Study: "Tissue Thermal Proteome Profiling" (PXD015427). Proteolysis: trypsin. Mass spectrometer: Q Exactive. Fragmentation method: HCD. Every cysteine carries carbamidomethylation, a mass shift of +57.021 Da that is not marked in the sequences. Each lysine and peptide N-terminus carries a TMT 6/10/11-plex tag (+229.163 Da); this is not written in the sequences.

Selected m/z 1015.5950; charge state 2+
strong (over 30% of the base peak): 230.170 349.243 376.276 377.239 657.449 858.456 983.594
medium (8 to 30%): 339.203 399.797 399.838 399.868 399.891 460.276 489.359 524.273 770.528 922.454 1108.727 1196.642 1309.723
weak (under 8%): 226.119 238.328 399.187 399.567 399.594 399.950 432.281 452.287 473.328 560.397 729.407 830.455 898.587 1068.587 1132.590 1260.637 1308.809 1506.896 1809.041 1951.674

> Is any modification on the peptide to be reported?
Yes, the peptide is modified: oxidation on M2.

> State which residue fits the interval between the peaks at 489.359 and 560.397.
The interval measures 71.038 and matches alanine (A), residue mass 71.037.

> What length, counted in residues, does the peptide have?
Residue count: 14.

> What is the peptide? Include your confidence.
FM[+15.9949]PTAEPLQLPAIK
How sure: 99%

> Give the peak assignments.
[(230.170, "cleaved tag"), (339.203, "int PLQ"), (349.243, "a(1)"), (376.276, "y(1)"), (377.239, "b(1)"), (399.187, "int PTAE"), (452.287, "int PLQL"), (460.276, "b(2)-CH4SO"), (489.359, "y(2)"), (524.273, "b(2)"), (560.397, "y(3)"), (657.449, "y(4)"), (770.528, "y(5)"), (858.456, "b(6)-CH4SO"), (898.587, "y(6)"), (922.454, "b(6)"), (983.594, "precursor-CH4SO 2+"), (1068.587, "b(8)-CH4SO"), (1108.727, "y(8)"), (1132.590, "b(8)"), (1196.642, "b(9)-CH4SO"), (1260.637, "b(9)"), (1308.809, "y(10)"), (1506.896, "y(12)")]

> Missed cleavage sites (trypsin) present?
The peptide contains none.

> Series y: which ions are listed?
y1, y2, y3, y4, y5, y6, y8, y10 and y12.

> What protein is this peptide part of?
Vitamin D-binding protein (Gc, P04276), residues 314 to 327.

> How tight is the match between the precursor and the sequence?
The m/z should be 1015.5917 in theory, so the error is +3.3 ppm.